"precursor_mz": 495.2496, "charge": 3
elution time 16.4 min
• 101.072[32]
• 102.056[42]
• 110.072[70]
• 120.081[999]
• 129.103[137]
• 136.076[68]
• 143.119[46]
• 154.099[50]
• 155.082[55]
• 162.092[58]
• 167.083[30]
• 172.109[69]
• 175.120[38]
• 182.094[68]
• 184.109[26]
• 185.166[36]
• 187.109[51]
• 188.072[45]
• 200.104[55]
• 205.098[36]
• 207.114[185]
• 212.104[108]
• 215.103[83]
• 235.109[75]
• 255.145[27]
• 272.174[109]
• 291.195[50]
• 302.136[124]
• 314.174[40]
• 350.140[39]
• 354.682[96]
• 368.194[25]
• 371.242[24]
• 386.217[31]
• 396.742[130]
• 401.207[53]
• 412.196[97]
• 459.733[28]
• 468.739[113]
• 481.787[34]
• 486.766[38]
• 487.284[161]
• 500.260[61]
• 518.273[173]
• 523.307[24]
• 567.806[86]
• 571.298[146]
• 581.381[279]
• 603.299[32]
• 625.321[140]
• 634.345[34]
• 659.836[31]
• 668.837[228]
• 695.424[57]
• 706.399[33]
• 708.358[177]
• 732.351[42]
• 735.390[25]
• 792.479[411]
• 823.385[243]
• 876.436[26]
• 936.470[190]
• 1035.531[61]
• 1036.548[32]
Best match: FSDVVIDHANNPR
ID confidence: 99%
Alternative assignments: none close
Precursor mass error: +3.7 ppm
Matched intensity: 63%
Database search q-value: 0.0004
Neutral mass: 1482.727 Da
Termini: one end was not made by the enzyme
Residues the ladder does not order: none
Explained peaks:
* 110.072 = imm. H
* 120.081 = imm. F
* 175.120 = y1
* 184.109 = int NP-CO
* 187.109 = int DV-CO
* 207.114 = a2
* 212.104 = int NP
* 215.103 = int DV
* 235.109 = b2
* 255.145 = y2-NH3
* 272.174 = y2
* 302.136 = int SDV
* 314.174 = int DVV
* 350.140 = b3
* 354.682 = y6^2+
* 386.217 = y3
* 401.207 = int SDVV
* 412.196 = y7^2+
* 459.733 = y8-H2O^2+
* 468.739 = y8^2+
* 500.260 = y4
* 518.273 = y9^2+
* 567.806 = y10^2+
* 571.298 = y5
* 625.321 = y11^2+
* 659.836 = y12-H2O^2+
* 668.837 = y12^2+
* 708.358 = y6
* 823.385 = y7
* 936.470 = y8
* 1035.531 = y9

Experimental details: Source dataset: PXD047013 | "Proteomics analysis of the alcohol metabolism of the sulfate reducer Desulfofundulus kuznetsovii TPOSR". The sample comes from Desulfofundulus sp. TPOSR. Experimental condition: strain: TPOSR (DSM 110707); genome: GCF_011393055.1; material: cells; time: mid-exponential phase. Digestion protease: trypsin. Instrument = Orbitrap Exploris 480; fragmentation = HCD.